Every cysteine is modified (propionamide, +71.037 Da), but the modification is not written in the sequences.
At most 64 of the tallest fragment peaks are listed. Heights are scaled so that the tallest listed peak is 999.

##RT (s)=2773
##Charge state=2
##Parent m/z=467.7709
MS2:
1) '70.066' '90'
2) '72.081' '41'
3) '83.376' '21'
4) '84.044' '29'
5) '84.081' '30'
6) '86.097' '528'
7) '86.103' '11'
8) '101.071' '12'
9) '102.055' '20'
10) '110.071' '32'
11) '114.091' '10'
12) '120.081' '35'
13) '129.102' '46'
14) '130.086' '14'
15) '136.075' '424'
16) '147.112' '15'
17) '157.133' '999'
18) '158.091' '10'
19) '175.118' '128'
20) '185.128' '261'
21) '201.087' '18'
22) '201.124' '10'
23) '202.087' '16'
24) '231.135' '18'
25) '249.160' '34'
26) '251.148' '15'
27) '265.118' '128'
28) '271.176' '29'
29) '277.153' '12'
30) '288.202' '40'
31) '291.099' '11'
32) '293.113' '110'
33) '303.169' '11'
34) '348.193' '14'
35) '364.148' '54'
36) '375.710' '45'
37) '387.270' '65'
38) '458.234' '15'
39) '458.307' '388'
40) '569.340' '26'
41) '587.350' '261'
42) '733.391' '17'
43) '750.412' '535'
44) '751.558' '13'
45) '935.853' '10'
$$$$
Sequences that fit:
1. AIYEAVLR: 99%
Modifications: none
Share of listed intensity explained: 91%
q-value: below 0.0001
Protein's organism: Bos taurus
Labelled peaks: y1 175.118 | y2 288.202 | y3 387.270 | y4 458.307 | y5 587.350 | y6 750.412 | y6++ 375.710 | b2 185.128 | b3 348.193 | y1-NH3 158.091 | y2-NH3 271.176 | y5-H2O 569.340 | y6-NH3 733.391 | a2 157.133 | internal EA 201.087 | internal IY-CO 249.160 | internal YE-CO 265.118 | internal IY 277.153 | internal YE 293.113 | internal YEA 364.148 | imm V 72.081 | imm E-H2O 84.044 | imm L/I 86.097 | imm E 102.055 | imm Y 136.075

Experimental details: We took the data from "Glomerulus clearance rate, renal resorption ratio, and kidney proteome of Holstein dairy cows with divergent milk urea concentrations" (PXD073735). Sample source (organism): Bos taurus. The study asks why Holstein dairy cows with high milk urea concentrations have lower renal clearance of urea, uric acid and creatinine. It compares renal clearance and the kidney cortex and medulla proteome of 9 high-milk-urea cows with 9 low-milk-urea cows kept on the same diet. Sample details: strain: German Holstein; material: kidney cortex and medulla; medium: total mixed ration, 15% crude protein. Enzymatic digestion was performed using trypsin. Run on Q Exactive HF.